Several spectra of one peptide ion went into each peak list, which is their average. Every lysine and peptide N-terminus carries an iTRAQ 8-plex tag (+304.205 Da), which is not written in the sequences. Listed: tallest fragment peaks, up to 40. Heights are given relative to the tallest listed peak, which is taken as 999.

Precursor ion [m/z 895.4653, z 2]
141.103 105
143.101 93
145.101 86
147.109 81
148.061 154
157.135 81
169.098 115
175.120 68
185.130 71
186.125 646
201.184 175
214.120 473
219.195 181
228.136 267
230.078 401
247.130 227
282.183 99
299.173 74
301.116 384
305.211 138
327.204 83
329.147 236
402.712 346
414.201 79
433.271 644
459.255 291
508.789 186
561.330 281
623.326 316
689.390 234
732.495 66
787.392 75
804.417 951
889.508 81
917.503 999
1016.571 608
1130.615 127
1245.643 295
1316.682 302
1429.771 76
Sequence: QQQDLVNDALNVE
Confidence: near certain, 99%
Formula: C68[13C]7H124N21[15N]O28; Calculated monoisotopic mass: 1788.9161 Da; Share of listed intensity explained: 78%; Bond coverage: 12 of 12; Protein match: 2-oxoglutarate dehydrogenase E1 component (sucA, P0AFG3)
Peak identities:
  148.061 y1
  157.135 internal AL-CO
  185.130 internal AL
  186.125 internal VN-CO
  214.120 internal VN
  228.136 internal LN
  230.078 internal ND
  247.130 y2
  299.173 internal ALN
  301.116 internal NDA
  305.211 intact tag
  327.204 internal LVN
  329.147 internal VND
  414.201 internal NDAL
  433.271 b1
  561.330 b2
  689.390 b3
  787.392 b4-NH3
  804.417 b4
  889.508 a5
  917.503 b5
  1016.571 b6
  1130.615 b7
  1245.643 b8
  1316.682 b9
  1429.771 b10

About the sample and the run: Sample origin: Escherichia coli. Method used for fragmentation: HCD.